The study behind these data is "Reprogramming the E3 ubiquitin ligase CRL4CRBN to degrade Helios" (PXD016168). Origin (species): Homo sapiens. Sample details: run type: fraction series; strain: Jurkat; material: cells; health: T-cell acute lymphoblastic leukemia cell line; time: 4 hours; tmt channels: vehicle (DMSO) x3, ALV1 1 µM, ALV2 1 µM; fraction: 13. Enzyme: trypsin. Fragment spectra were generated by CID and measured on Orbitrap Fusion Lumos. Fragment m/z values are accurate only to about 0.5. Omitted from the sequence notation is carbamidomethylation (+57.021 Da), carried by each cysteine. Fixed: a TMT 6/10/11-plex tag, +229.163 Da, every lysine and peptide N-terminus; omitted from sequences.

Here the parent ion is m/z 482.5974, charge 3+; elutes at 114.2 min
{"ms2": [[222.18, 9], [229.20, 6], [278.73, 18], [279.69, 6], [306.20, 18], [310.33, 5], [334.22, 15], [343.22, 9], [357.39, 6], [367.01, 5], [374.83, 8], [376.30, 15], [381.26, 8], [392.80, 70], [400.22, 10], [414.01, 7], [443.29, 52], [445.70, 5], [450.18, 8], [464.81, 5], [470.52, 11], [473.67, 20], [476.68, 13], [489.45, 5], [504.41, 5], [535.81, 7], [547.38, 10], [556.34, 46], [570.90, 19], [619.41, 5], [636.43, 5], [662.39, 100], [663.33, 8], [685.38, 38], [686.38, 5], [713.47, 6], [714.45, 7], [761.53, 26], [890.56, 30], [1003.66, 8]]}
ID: VAFDVEIHMR, probability 99%
Calculated monoisotopic mass: 1444.7700 Da
Precursor mass error: +0.3 ppm
Cleavages seen: 8 of 9
Source protein: Zinc finger protein 217 (ZNF217, O75362)
Taxon: Homo sapiens
Observed mass: 1444.770 Da
Peak annotations: y3++ (222.18), y5+++ (229.20), y4++ (278.73), y2 (306.20), y5-H2O++ (334.22), y5++ (343.22), b5++ (381.26), y6++ (392.80), b2 (400.22), y3 (443.29), b6++ (445.70), y7++ (450.18), parent-H2O+++ (476.68), b3 (547.38), y4 (556.34), b8++ (570.90), b9++ (636.43), b4 (662.39), b4 isotope (663.33), y5 (685.38), y5 isotope (686.38), b5 (761.53), b6 (890.56), b7 (1003.66)